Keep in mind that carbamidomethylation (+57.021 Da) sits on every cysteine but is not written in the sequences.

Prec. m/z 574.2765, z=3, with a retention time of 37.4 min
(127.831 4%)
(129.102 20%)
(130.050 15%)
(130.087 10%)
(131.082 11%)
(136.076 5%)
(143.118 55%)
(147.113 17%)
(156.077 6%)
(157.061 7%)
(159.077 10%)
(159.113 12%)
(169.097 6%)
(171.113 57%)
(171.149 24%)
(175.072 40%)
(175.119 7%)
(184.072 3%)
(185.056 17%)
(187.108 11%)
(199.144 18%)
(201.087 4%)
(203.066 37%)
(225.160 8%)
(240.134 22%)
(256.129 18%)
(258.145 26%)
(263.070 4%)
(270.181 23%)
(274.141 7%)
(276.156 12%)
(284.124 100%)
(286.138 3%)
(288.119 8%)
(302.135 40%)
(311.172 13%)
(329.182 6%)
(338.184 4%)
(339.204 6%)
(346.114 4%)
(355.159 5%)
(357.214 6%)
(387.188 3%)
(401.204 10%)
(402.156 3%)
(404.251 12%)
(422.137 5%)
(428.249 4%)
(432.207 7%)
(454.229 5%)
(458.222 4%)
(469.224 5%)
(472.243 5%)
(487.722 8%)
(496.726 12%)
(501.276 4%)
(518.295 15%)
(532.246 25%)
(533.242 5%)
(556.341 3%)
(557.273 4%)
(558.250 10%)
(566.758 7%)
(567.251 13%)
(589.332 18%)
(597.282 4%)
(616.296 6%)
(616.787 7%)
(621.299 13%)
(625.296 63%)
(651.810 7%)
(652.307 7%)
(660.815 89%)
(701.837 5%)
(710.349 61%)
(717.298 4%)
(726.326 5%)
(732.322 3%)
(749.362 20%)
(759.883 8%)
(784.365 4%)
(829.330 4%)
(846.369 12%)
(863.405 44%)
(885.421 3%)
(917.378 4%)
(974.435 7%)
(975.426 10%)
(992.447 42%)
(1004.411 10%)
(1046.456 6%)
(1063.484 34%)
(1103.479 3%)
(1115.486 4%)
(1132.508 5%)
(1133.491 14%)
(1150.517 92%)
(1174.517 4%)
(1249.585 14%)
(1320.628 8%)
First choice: DSVVAVSAENCANKEK
Reliability: 99%
Formula: C69H117N21O28S
Share of listed intensity explained: 83%
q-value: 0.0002
From protein: Triosephosphate isomerase (tpiA_2, D8DVS6)
Order not shown by the fragments: D1-S2
Fragment matches:
147.113: y1+
276.156: y2+
404.251: y3+
518.295: y4+
589.332: y5+
749.362: y6+
863.405: y7+
432.207: y7++
992.447: y8+
496.726: y8++
1063.484: y9+
532.246: y9++
1150.517: y10+
1249.585: y11+
625.296: y11++
1320.628: y12+
660.815: y12++
710.349: y13++
759.883: y14++
203.066: b2+
302.135: b3+
401.204: b4+
472.243: b5+
129.102: y1-H2O+
130.087: y1-NH3+
258.145: y2-H2O+
974.435: y8-H2O+
975.426: y8-NH3+
487.722: y8-H2O++
1046.456: y9-NH3+
1133.491: y10-NH3+
566.758: y10-H2O++
567.251: y10-NH3++
616.296: y11-H2O++
616.787: y11-NH3++
651.810: y12-H2O++
652.307: y12-NH3++
701.837: y13-NH3++
185.056: b2-H2O+
284.124: b3-H2O+
454.229: b5-H2O+
175.072: a2+
274.141: a3+
131.082: int. SA-CO
143.118: int. VA-CO
159.077: int. SA
159.113: int. SV-CO
169.097: int. SV-H2O
171.113: int. VA
171.149: int. VV-CO
187.108: int. SV
199.144: int. VV
201.087: int. AE
270.181: int. VVA
288.119: int. SAE
329.182: int. AVSA
357.214: int. SVVA
387.188: int. VSAE

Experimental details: Sample organism: Segatella baroniae B14. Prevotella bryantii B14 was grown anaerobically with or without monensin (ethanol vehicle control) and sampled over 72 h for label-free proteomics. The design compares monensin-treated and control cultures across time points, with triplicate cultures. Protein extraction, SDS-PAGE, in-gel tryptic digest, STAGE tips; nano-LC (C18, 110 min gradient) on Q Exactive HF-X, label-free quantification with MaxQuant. Recorded for this sample: strain: B14; material: cells; medium: M2-B. The sample was digested using trypsin. The technique used to fragment the peptides was HCD.